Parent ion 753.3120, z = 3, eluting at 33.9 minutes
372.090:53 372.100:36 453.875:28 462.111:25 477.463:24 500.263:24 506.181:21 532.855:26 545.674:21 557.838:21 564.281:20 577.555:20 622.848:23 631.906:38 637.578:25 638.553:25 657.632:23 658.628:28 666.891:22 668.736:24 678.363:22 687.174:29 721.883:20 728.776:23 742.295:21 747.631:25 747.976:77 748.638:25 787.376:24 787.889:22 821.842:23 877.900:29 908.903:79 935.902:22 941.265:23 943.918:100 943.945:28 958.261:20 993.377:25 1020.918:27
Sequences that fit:
- Y(ph)QAY(ph)MSNLESHSAILDQK [0.30]
- Y(ph)QAYMSNLESHS(ph)AILDQK [0.15]
- Y(ph)QAYMSNLES(ph)HSAILDQK [0.05]
The site of the modification is ambiguous.
Peak labels, assuming the first: y16++ = 943.918 | b2 = 372.100 | parent-NH3+++ = 747.631 | y10++ = 564.281

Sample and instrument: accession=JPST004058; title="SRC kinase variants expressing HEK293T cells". Sampled organism(s): Homo sapiens. Experimental condition: strain: HEK293T; material: cell lysate; extract: TiO2 phosphopeptide enrichment. The proteins underwent trypsin digestion.